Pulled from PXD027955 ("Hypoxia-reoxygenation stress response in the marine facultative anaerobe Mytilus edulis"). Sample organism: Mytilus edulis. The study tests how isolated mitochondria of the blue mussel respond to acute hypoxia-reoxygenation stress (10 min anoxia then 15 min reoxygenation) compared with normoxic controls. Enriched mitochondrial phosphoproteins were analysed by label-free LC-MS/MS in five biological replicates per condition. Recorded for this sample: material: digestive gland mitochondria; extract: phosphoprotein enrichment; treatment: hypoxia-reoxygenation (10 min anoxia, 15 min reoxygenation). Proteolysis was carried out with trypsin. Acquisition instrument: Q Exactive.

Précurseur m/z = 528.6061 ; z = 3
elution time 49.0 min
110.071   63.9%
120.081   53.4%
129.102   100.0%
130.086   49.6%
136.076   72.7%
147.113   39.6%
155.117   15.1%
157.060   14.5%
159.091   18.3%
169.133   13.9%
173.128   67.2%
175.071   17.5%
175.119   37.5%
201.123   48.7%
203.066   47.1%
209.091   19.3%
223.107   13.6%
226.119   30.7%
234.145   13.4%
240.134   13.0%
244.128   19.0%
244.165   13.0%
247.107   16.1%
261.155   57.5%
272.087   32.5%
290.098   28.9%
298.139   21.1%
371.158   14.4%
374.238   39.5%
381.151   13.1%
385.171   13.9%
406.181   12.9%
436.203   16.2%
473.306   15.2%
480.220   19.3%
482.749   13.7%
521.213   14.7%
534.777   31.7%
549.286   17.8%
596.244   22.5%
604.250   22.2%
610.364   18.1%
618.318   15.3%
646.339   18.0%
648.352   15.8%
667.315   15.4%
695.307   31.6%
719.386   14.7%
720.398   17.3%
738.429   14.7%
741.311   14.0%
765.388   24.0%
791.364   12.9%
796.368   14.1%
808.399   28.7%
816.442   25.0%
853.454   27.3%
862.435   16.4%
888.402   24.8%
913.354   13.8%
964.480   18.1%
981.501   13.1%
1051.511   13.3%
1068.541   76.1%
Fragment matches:
147.113  y1 +K
261.155  y2 +N
374.238  y3 +I
473.306  y4 +V
610.364  y5 +H
738.429  y6 +Q
853.454  y7 +D
981.501  y8 +Q
1068.541  y9 +S
534.777  y9(2+)
201.123  b2 +LS
129.102  y1-H2O
130.086  y1-NH3
244.128  y2-NH3
964.480  y8-NH3
482.749  y8-NH3(2+)
1051.511  y9-NH3
298.139  b3-H2O
385.171  b4-H2O
173.128  a2
272.087  int SDS-H2O
290.098  int SDS
381.151  int DQH
480.220  int DQHV
110.071  imm. H
Likeliest peptide: LSDSLSQDQHVINK
ID confidence: 0.99
Also possible: none
Modifications: none
Calculated monoisotopic mass: 1582.7951 Da
Precursor mass error: +0.9 ppm
Matched intensity: 51%
Order not shown by the fragments: L1-S2, D3-L5